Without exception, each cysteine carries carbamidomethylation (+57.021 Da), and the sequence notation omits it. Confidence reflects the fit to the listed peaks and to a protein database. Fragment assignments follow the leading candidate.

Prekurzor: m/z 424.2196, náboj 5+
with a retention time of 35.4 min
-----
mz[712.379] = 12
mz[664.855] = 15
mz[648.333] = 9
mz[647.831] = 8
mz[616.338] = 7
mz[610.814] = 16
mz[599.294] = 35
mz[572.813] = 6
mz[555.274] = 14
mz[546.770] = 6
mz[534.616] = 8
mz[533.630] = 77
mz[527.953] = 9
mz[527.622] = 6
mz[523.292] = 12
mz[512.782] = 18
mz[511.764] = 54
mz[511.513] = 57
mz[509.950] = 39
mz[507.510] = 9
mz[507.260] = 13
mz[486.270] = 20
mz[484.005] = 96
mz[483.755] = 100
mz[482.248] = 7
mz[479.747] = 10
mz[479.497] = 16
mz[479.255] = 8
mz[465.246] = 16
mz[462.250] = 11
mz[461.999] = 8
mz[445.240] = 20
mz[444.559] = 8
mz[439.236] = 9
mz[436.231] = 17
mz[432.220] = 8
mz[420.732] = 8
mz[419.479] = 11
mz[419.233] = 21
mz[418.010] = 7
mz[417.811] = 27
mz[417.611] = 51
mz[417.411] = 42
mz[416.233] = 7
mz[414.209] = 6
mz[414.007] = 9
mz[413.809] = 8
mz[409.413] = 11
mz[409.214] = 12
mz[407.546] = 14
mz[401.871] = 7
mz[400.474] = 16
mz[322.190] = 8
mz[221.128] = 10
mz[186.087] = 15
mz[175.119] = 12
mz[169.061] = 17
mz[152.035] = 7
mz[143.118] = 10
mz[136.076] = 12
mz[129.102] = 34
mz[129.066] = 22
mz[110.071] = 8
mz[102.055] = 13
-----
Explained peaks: y1 (175.119) | y2 (322.190) | y3 (436.231) | y4 (599.294) | y5 (712.379) | y12+++ (534.616) | b2 (186.087) | b16+++ (648.333) | b2-NH3 (169.061) | immonium H (110.071) | immonium Y (136.076)
Potential peptides:
#1 GQSSRPQDRHQKIYNFR - fairly high
Mass error: -2.8 ppm
Explained intensity: 13%
Bonds covered: 7 of 16
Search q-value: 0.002
Measured neutral mass: 2116.062 Da
Order not fixed by the main ion series: G1-Q2, S3-R5, P6-K12

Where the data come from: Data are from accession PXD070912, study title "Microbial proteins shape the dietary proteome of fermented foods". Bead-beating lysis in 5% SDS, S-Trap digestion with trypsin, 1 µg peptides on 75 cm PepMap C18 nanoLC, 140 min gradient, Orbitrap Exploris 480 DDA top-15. Sample conditions: material: tempeh; extract: SDS lysate, S-Trap tryptic peptides. enzyme=trypsin. Fragment spectra were generated by HCD and measured on Orbitrap Exploris 480.